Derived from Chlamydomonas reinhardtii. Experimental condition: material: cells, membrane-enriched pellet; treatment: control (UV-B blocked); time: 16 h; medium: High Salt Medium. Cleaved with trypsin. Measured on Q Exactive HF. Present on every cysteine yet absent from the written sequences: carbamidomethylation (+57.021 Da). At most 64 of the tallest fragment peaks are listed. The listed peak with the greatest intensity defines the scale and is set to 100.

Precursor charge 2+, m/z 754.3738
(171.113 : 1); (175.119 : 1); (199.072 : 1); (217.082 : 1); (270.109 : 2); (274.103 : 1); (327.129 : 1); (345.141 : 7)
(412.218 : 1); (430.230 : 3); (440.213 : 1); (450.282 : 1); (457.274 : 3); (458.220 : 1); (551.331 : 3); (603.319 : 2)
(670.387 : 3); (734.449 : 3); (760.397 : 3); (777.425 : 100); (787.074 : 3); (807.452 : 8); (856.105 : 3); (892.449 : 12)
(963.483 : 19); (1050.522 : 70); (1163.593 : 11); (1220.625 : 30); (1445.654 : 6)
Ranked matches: {"DTAGLSADPETFKR": 0.99}
PTMs: none
Theoretical neutral mass: 1506.7314 Da
Precursor mass error: +1.1 ppm
Bonds covered: 10 of 13
Observed mass: 1506.733 Da
Termini: one end was not made by the enzyme
What each peak is: 777.425: y6 | 1050.522: y9 | 1220.625: y11 | 963.483: y8 | 892.449: y7 | 345.141: b4 | 430.230: a5 | 760.397: y6-NH3 | 551.331: y4 | 270.109: b3-H2O | 458.220: b5 | 175.119: y1 | 171.113: int GL | 199.072: b2-H2O | 274.103: int SAD | 440.213: b5-H2O | 217.082: b2 | 450.282: y3 | 327.129: b4-H2O